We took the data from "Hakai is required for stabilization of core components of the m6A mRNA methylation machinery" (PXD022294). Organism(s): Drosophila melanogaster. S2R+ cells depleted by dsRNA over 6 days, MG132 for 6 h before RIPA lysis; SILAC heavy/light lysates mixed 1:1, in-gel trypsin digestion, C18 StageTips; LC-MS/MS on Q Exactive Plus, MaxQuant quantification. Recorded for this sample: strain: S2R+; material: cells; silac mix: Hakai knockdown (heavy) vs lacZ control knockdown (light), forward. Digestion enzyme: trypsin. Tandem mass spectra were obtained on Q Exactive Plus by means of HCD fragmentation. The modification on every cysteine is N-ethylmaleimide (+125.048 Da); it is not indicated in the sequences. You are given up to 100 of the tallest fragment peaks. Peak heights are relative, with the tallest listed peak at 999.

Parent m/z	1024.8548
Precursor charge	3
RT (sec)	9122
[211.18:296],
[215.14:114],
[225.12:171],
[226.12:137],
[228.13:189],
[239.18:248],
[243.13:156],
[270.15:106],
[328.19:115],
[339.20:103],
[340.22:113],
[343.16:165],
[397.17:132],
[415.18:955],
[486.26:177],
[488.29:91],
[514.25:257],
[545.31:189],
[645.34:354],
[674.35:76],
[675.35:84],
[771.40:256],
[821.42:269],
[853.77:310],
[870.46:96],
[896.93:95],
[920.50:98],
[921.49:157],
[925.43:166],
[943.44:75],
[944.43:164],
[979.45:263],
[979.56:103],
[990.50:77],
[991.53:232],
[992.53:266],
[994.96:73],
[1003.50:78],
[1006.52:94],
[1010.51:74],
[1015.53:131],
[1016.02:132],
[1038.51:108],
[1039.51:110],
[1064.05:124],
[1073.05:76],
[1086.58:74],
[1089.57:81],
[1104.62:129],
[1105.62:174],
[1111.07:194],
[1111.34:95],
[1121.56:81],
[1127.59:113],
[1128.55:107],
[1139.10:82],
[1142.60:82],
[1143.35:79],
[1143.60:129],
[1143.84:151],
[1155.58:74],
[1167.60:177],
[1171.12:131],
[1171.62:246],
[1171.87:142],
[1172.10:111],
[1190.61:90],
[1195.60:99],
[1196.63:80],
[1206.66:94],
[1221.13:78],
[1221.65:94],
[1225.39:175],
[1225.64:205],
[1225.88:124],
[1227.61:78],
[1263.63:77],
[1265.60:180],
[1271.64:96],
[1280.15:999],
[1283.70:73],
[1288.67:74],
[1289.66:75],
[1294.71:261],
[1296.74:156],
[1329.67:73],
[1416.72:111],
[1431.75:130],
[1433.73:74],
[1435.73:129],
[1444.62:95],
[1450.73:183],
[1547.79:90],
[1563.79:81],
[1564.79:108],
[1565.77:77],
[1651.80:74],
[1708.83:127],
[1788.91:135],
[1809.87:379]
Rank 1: [+42.0106]-LSGDVPQLCYVDALHPDLVVPLDNNAK
P(correct): 0.35
Peaks accounted for: y22++ 1280.15 | b4 415.18 | y12 1294.71 | b5 514.25 | y7 771.40 | y19++ 1111.07 | y26-NH3++ 1450.73 | a5 486.26 | y20++ 1167.60 | b2-H2O 225.12 | int LDN 343.16 | b2 243.13 | b4-H2O 397.17 | y13 1431.75 | int DLV 328.19 | a2 215.14 | int PQL 339.20 | y22-NH3++ 1271.64 | y8 870.46 | y6 674.35 | y23++ 1329.67